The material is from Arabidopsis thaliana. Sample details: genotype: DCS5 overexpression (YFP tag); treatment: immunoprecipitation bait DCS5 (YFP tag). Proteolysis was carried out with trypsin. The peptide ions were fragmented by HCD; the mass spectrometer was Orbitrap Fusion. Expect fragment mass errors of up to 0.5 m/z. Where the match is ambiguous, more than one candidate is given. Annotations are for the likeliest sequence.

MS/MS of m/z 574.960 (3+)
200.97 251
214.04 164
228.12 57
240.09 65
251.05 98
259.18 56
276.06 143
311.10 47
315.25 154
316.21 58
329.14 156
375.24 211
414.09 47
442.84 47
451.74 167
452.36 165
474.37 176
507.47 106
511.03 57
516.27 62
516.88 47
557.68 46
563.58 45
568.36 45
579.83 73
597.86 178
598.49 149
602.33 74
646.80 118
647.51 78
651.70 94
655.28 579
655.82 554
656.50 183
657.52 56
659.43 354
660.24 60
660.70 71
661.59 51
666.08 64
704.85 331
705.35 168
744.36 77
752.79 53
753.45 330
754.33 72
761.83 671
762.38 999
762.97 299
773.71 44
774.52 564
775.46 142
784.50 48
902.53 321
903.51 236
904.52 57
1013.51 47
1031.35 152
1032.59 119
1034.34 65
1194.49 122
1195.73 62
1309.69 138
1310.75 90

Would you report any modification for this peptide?
No modification to report.

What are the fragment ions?
276.06: y2 +TR | 375.24: y3 +V | 474.37: y4 +V | 602.33: y5 +Q | 659.43: y6 +G | 774.52: y7 +D | 902.53: y8 +K | 451.74: y8++ | 1031.35: y9 +E | 516.27: y9++ | 1194.49: y10 +Y | 597.86: y10++ | 1309.69: y11 +D | 655.28: y11++ | 704.85: y12++ +V | 761.83: y13++ +N | 200.97: b2 +SI | 315.25: b3 +N | 414.09: b4 +V | 259.18: y2-NH3 | 442.84: y8-H2O++ | 1013.51: y9-H2O | 507.47: y9-H2O++ | 646.80: y11-NH3++ or y11-H2O++ | 660.24: y6 isotope | 775.46: y7 isotope | 903.51: y8 isotope | 1310.75: y11 isotope

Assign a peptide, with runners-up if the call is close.
  SINVDYEKDGQVVTR (firm, 99%)

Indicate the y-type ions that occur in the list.
y2, y3, y4, y5, y6, y7, y8, y9, y10, y11, y12 and y13.